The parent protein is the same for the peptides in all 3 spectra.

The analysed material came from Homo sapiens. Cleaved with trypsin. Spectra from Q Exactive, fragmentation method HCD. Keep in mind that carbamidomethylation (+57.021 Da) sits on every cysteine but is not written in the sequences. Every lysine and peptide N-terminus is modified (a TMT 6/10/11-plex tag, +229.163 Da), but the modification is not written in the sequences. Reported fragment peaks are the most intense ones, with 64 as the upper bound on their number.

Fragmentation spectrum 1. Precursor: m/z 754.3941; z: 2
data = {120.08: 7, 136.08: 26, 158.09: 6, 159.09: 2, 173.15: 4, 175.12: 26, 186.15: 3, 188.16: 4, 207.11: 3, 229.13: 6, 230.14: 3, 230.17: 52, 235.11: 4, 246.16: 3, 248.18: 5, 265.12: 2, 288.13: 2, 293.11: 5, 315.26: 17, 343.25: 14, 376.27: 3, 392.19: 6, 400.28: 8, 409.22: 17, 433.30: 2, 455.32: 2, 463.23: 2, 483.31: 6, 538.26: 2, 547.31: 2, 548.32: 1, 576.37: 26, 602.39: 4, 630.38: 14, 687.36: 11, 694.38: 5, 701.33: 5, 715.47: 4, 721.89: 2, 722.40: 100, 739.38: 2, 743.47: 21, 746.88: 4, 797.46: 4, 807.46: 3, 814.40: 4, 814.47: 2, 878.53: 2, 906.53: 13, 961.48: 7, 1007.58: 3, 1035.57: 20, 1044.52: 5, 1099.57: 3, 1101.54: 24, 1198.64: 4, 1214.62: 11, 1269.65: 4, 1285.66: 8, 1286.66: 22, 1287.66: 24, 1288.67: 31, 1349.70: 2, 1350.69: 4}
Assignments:
ion	m/z
y1	175.12
y2	246.16
y3	409.22
y4	538.26
y5	701.33
y6	814.40
y7	961.48
b1	343.25
b2	400.28
b3	547.31
b4	694.38
b5	807.46
b7	1099.57
y1-NH3	158.09
y2-NH3	229.13
y3-NH3	392.19
y8-CH4SO	1044.52
y9-CH4SO	1101.54
b3-CH4SO	483.31
b4-CH4SO	630.38
b5-CH4SO	743.47
b6-CH4SO	906.53
b7-CH4SO	1035.57
b8-CH4SO	1198.64
a1	315.26
precursor-CH4SO++	722.40
F immonium	120.08
Y immonium	136.08
cleaved tag	230.17
Best candidate: LGM[+15.9949]FLYEYAR (prob. 0.99)

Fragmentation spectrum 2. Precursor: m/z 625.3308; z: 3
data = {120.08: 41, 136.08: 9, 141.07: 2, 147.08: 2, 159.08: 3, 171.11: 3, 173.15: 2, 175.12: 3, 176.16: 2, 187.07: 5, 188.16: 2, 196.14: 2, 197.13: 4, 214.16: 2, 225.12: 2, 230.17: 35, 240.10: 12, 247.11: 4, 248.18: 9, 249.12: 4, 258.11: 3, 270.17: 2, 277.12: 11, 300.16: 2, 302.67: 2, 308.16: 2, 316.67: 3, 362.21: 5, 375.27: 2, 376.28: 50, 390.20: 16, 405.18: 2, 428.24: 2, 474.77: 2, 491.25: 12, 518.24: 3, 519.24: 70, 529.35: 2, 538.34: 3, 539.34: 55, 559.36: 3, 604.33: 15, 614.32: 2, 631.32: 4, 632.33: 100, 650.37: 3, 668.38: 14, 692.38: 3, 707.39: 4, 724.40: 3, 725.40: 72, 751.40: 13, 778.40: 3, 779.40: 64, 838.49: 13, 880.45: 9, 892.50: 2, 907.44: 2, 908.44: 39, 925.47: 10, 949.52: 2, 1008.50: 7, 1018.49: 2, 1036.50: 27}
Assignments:
ion	m/z
y1	376.28
y2	539.34
y2++	270.17
y3	668.38
y4	725.40
y5	838.49
b1	390.20
b2	519.24
b3	632.33
b4	779.40
b5	908.44
b6	1036.50
y3-H2O	650.37
y4-H2O	707.39
y6-NH3	949.52
y6-H2O++	474.77
b3-H2O	614.32
b6-H2O	1018.49
a1	362.21
a2	491.25
a3	604.33
a4	751.40
a5	880.45
a6	1008.50
int. GE-CO	159.08
int. LG	171.11
int. GE	187.07
int. EQ-H2O	240.10
int. FE-CO	249.12
int. EQ	258.11
int. FE	277.12
int. LGE	300.16
int. FEQ	405.18
F immonium	120.08
Y immonium	136.08
cleaved tag	230.17
Best candidate: CELFEQLGEYK (prob. 0.99)

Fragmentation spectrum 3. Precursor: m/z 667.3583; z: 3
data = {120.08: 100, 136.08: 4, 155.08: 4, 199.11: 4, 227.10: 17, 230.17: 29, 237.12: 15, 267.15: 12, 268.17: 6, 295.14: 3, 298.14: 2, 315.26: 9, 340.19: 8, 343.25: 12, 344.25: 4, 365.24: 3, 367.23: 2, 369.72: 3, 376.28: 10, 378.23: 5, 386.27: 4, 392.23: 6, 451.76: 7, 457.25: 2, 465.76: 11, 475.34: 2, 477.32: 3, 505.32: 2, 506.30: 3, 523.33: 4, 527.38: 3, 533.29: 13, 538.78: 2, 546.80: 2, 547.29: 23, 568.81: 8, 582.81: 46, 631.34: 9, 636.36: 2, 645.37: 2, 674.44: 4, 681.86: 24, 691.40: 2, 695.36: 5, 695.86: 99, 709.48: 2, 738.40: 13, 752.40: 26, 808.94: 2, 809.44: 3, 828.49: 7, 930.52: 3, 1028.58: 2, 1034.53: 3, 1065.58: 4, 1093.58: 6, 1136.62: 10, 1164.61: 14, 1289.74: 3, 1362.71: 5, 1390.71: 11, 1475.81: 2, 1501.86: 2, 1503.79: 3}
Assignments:
ion	m/z
y2	237.12
b1	386.27
b2	523.33
b4++	392.23
b5	930.52
b5++	465.76
b6	1093.58
b6++	547.29
b7	1164.61
b7++	582.81
b8++	631.34
b9	1390.71
b9++	695.86
b10	1503.79
b10++	752.40
b11++	808.94
b2-H2O	505.32
b2-NH3	506.30
b5-NH3++	457.25
b6-NH3++	538.78
a6	1065.58
a7	1136.62
a9	1362.71
a10	1475.81
int. PE-CO	199.11
int. PE	227.10
int. FF-CO	267.15
int. FF	295.14
int. APE	298.14
int. PEL	340.19
F immonium	120.08
Y immonium	136.08
cleaved tag	230.17
b11++ isotope	809.44
Best candidate: RHPYFYAPELLFFA (prob. 0.99)

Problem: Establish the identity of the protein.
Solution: Albumin (ALB, P02768).

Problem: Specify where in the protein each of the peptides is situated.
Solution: RHPYFYAPELLFFA (169-182), LGMFLYEYAR (351-360), CELFEQLGEYK (416-426).

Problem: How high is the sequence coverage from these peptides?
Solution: A total of 35 of 609 residues (6%).